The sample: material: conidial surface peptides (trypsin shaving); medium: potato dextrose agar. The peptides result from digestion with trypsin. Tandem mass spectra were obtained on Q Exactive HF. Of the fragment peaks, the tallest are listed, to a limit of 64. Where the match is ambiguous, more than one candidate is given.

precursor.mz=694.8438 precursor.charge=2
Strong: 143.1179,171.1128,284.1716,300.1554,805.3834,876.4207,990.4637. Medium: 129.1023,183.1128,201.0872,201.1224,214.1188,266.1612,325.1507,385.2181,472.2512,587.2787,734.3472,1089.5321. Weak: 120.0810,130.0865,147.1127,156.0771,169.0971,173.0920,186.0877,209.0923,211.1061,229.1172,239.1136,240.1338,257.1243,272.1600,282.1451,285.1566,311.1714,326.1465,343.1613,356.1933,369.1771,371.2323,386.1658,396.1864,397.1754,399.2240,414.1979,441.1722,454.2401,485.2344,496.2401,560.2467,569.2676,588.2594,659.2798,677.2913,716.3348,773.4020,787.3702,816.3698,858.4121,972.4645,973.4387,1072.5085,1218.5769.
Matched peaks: 120.0810: immonium F, 129.1023: y1-H2O+, 130.0865: y1-NH3+, 143.1179: a2+, 147.1127: y1+, 171.1128: b2+, 173.0920: internal AE-CO, 186.0877: internal NA, 201.0872: internal AE, 201.1224: internal EV-CO, 211.1061: internal EV-H2O, 214.1188: internal VN, 229.1172: internal EV, 239.1136: internal TH, 257.1243: internal NAA, 266.1612: y2-H2O+, 272.1600: a3+, 282.1451: b3-H2O+, 284.1716: y2+, 285.1566: internal VNA, 300.1554: b3+, 325.1507: internal EVN-H2O, 326.1465: internal STH, 343.1613: internal EVN, 356.1933: internal VNAA, 385.2181: y3+, 399.2240: b4+, 414.1979: internal AEVN, 441.1722: internal DSTH, 454.2401: y4-H2O+, 472.2512: y4+, 496.2401: b5-NH3+, 569.2676: y5-H2O+, 587.2787: y5+, 716.3348: y6-H2O+, 734.3472: y6+, 787.3702: y7-H2O+, 805.3834: y7+, 858.4121: y8-H2O+, 876.4207: y8+, 973.4387: y9-NH3+, 990.4637: y9+, 1072.5085: y10-NH3+, 1089.5321: y10+, 1218.5769: y11+
Assignment: VAEVNAAFDSTHK - 0.99
Modifications: none
Formula: C60H93N17O21
Monoisotopic mass: 1387.6732 Da
Explained intensity: 88%
Cleavages seen: 11 of 12
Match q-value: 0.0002
Precursor neutral mass: 1387.673 Da
Order taken from the database: V1-A2